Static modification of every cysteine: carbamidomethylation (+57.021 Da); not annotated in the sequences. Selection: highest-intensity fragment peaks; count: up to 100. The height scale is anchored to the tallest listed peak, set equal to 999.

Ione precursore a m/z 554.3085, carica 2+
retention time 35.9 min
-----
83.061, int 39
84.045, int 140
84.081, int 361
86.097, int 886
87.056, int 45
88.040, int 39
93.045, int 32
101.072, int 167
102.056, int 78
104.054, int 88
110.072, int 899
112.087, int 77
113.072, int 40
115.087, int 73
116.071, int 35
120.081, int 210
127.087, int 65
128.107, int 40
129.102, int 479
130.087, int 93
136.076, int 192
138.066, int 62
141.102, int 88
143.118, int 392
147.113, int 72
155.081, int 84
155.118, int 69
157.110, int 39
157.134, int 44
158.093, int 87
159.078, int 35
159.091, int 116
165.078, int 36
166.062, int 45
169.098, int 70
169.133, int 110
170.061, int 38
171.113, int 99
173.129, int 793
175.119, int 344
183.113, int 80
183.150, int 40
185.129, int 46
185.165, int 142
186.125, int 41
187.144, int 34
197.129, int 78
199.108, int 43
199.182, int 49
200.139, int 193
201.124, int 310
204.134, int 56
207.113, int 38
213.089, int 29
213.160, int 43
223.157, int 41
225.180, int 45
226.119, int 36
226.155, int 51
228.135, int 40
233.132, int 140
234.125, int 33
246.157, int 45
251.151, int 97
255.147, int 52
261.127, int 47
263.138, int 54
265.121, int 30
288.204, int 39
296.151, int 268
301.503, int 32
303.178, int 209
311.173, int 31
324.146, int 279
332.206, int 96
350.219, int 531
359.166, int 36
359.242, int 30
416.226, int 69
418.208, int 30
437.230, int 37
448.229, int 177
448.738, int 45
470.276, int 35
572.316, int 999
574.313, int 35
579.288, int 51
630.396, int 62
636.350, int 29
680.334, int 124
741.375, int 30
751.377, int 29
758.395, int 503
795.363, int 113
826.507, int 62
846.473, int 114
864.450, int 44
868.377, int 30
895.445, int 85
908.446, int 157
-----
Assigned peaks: 86.097 = imm. L/I, 87.056 = imm. N, 110.072 = imm. H, 112.087 = imm. R-17, 157.110 = y1-18, 158.093 = y1-17, 159.091 = imm. W, 175.119 = y1, 185.165 = a2, 213.160 = b2, 311.173 = PVN internal, 332.206 = b3-18, 350.219 = b3, 359.166 = y3-17, 437.230 = LHW internal, 448.229 = y7^2, 572.316 = y5, 741.375 = y6-17, 758.395 = y6
Likeliest peptide: VLHWPVNSR
Estimated confidence: very strong
Molecular formula: C51H78N16O12
Calculated monoisotopic mass: 1106.5985 Da
Matched intensity: 39%
Backbone bonds with an ion: 4 of 8
Protein match: AAA family ATPase (OGH68_29940, A0ABY6IE45)
Location: 104-112
Species: Streptomyces peucetius
Order taken from the database: V1-L2, P5-S8

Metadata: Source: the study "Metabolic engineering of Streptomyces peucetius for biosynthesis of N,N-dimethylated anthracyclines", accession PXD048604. The sample analysed here came from Streptomyces peucetius subsp. caesius. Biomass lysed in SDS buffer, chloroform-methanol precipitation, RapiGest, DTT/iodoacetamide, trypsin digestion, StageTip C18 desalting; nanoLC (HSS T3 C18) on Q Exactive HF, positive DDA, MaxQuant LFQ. The enzyme used for digestion was trypsin. Measured on Q Exactive HF (HCD).